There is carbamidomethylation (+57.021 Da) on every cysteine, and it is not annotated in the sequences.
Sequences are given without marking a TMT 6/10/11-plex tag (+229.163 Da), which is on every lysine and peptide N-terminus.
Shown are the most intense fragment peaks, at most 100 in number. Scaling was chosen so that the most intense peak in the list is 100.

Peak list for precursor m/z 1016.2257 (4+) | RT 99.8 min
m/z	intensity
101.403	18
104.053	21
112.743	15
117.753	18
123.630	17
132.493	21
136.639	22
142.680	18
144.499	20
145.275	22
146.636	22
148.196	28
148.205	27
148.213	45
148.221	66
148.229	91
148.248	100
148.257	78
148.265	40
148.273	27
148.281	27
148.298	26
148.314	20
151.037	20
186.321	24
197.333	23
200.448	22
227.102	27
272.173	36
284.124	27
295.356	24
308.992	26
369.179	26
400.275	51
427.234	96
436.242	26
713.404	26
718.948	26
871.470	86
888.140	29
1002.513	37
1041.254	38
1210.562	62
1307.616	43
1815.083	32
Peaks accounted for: 272.173 y2; 1210.562 y10; 400.275 b2; 713.404 b5; 871.470 b7; 1002.513 b8; 104.053 immonium M
Leading candidate: AVPTDSAMEASCPEGPSNPEASLGPGLPSHEQCTVPR (0.60)
Neutral mass: 4060.874 Da

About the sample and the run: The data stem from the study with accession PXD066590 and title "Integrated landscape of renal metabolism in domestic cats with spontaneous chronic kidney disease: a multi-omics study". The biological material was derived from Felis catus. Conditions of this sample: material: kidney medulla. The proteins underwent trypsin digestion. The instrument in this experiment was Orbitrap Fusion Lumos.